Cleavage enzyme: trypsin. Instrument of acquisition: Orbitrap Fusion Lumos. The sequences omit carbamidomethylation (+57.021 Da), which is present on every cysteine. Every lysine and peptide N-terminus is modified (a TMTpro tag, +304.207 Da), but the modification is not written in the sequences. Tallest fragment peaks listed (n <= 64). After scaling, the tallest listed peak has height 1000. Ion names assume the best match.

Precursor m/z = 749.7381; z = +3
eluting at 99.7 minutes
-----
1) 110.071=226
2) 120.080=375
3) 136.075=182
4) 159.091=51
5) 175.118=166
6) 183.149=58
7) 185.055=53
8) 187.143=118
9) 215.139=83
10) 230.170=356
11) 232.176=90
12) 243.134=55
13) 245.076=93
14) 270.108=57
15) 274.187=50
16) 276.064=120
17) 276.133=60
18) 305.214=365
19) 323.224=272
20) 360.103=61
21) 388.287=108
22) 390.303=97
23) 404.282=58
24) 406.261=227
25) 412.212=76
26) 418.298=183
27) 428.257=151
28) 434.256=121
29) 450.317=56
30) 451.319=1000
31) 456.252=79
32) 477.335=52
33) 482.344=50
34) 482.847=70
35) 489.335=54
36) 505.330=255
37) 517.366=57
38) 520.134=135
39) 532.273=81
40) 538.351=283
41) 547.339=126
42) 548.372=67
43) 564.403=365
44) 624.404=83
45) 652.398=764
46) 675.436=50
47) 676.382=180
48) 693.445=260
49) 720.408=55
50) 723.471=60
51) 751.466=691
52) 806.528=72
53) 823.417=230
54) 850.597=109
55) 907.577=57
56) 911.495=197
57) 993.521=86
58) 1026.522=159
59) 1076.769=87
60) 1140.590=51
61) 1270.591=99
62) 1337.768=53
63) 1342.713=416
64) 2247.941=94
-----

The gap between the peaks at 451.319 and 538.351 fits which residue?
The match is serine (S): gap 87.032, residue mass 87.032.

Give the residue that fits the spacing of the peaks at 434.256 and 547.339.
Gap of 113.083 observed, consistent with residue mass 113.084 for leucine or isoleucine (L/I).

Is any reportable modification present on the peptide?
Yes, report oxidation on M4.

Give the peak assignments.
451.319: y1; 538.351: y2; 751.466: y4; 434.256: b1; 547.339: b2; 676.382: b3; 823.417: b4; 993.521: b6; 1140.590: b7; 406.261: a1; 120.080: Imm-F; 305.214: whole tag

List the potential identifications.
ELEM(+15.99)IGFIENNVSK 85%

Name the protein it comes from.
Pachytene checkpoint protein 2 homolog (Trip13, Q3UA06), residues 355 to 368.

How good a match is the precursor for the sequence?
A theoretical m/z of 749.7444 puts the error at -8.4 ppm.

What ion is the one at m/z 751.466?
The ion y4 gives the peak at m/z 751.466; it corresponds to the last 4 residues (NVSK), charge 1+.

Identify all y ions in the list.
y1, y2 and y4.